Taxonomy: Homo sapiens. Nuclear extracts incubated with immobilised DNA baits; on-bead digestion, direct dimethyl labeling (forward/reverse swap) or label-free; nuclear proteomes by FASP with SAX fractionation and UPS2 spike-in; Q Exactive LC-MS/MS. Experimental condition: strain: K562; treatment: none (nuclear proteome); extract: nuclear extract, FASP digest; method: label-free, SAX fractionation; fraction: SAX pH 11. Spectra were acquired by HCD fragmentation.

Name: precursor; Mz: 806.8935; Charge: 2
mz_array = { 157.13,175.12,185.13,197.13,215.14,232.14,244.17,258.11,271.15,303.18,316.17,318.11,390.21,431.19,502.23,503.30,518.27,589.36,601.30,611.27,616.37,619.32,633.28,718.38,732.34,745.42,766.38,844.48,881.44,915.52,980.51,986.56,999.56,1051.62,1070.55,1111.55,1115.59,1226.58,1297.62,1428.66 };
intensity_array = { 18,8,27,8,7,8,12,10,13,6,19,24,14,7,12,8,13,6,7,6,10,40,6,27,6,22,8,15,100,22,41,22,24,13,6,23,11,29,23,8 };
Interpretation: ALMADMVYVTQSAGR
Probability: 99%
Modifications: none; Formula: C68H113N19O22S2; Precursor mass error: -1.5 ppm; Bonds covered: 13 of 14; Protein: U5 small nuclear ribonucleoprotein 200 kDa helicase (SNRNP200, O75643); Precursor neutral mass: 1611.772 Da
What each peak is: 157.13 -> a2 | 175.12 -> y1 | 185.13 -> b2 | 232.14 -> y2 | 303.18 -> y3 | 316.17 -> b3 | 318.11 -> MAD internal | 390.21 -> y4 | 431.19 -> LMAD internal | 502.23 -> b5 | 518.27 -> y5 | 601.30 -> y6-H2O | 619.32 -> y6 | 633.28 -> b6 | 718.38 -> y7 | 732.34 -> b7 | 881.44 -> y8 | 980.51 -> y9 | 1111.55 -> y10 | 1226.58 -> y11 | 1297.62 -> y12 | 1428.66 -> y13